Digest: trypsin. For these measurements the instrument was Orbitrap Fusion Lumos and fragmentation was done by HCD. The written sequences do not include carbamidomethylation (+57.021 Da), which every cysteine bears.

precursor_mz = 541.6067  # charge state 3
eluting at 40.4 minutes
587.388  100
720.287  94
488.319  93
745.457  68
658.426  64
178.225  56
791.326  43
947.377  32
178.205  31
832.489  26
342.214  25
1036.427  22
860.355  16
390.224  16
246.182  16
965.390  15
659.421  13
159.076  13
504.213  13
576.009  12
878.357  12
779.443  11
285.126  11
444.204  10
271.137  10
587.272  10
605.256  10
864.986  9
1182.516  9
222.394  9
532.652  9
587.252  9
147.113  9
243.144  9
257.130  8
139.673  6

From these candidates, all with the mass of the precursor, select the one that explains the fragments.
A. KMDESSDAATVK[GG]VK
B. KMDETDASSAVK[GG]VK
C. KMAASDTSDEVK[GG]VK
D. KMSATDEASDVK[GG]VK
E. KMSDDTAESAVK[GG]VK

It is B, KMDETDASSAVK[GG]VK.

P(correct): 99%
Labelled peaks:
y4+	587.388
b6+	720.287
y3+	488.319
y6+	745.457
y5+	658.426
b7+	791.326
b9-H2O+	947.377
y7+	832.489
internal VK[GG]	342.214
b10+	1036.427
b8-H2O+	860.355
y2+	246.182
b9+	965.390
internal AS	159.076
b4+	504.213
b8+	878.357
b5+	605.256
b5-H2O+	587.252
y1+	147.113